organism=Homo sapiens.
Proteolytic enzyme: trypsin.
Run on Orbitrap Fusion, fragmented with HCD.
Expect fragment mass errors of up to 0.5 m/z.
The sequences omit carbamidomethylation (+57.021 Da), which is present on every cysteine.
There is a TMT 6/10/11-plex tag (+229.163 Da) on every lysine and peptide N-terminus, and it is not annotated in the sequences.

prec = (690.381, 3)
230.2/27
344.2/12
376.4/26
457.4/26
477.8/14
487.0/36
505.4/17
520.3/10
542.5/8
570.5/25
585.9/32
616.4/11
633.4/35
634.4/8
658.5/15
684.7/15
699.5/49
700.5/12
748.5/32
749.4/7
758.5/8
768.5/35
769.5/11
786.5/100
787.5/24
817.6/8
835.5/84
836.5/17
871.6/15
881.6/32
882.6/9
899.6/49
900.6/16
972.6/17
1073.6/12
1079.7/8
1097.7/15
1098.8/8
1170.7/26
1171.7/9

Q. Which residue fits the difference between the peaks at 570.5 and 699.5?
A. The observed gap, 129.0, agrees with the residue mass of glutamate (E), 129.0.

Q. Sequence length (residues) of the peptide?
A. A total of 14 residues.

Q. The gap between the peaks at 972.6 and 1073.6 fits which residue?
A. The step is 101.0; threonine (T) has residue mass 101.0 and matches it.

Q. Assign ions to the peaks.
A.
m/z 376.4: y1 +K
m/z 505.4: y2 +E
m/z 633.4: y3 +Q
m/z 748.5: y4 +D
m/z 835.5: y5 +S
m/z 972.6: y6 +H
m/z 487.0: y6(2+)
m/z 1073.6: y7 +T
m/z 1170.7: y8 +P
m/z 585.9: y8(2+)
m/z 344.2: b1 +N
m/z 457.4: b2 +L
m/z 570.5: b3 +L
m/z 699.5: b4 +E
m/z 786.5: b5 +S
m/z 899.6: b6 +I
m/z 1097.7: b8 +PT
m/z 616.4: y3-NH3
m/z 817.6: y5-H2O
m/z 768.5: b5-H2O
m/z 881.6: b6-H2O
m/z 1079.7: b8-H2O
m/z 542.5: a3
m/z 758.5: a5
m/z 871.6: a6
m/z 684.7: p-H2O(3+)
m/z 634.4: y3+i
m/z 700.5: b4+i
m/z 749.4: y4+i
m/z 787.5: b5+i
m/z 836.5: y5+i
m/z 900.6: b6+i
m/z 1098.8: b8+i
m/z 1171.7: y8+i

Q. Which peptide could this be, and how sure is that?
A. NLLESIPTHSDQEK
Probability: 99%
Competing matches: none in contention

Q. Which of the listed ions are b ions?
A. b1, b2, b3, b4, b5, b6 and b8.

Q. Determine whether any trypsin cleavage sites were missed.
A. Zero missed sites.

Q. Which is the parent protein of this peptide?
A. AT-rich interactive domain-containing protein 4B (ARID4B, Q4LE39), residues 474 to 487.

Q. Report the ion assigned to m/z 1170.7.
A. m/z 1170.7 represents y8, namely the last 8 residues (PTHSDQEK), charge 1+.